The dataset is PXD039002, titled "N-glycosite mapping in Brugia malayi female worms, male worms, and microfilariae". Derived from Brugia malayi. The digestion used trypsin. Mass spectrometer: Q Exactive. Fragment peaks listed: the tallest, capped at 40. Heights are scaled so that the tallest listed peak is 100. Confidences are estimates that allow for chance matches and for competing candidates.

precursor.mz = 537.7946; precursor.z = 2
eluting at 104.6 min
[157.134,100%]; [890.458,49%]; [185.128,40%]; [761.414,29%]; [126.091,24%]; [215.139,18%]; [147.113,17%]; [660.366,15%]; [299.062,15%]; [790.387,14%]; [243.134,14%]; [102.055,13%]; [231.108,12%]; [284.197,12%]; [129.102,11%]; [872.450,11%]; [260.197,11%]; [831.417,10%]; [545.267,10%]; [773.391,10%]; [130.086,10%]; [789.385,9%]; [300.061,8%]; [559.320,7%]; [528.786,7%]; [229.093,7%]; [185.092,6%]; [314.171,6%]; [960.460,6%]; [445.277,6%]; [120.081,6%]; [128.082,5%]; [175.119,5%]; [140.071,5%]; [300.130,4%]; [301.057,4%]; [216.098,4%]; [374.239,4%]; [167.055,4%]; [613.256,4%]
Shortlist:
- ALETTNNALK, 0.99
Modified residues: none; Precursor error: +2.8 ppm; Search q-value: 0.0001; Protein match: Major antigen (Bma-lfi-1.2, A0A4E9EQ38); Protein positions: 1195-1204; Taxon: Brugia malayi; Neutral mass: 1073.575 Da
Marked peaks:
147.11: y1
260.20: y2
445.28: y4
559.32: y5
660.37: y6
761.41: y7
890.46: y8
185.13: b2
314.17: b3
129.10: y1-H2O
130.09: y1-NH3
872.45: y8-H2O
157.13: a2
528.79: p-H2O²⁺
215.14: internal LE-CO
216.10: internal TN
229.09: internal NN
243.13: internal LE
300.13: internal NNA
102.06: Imm-E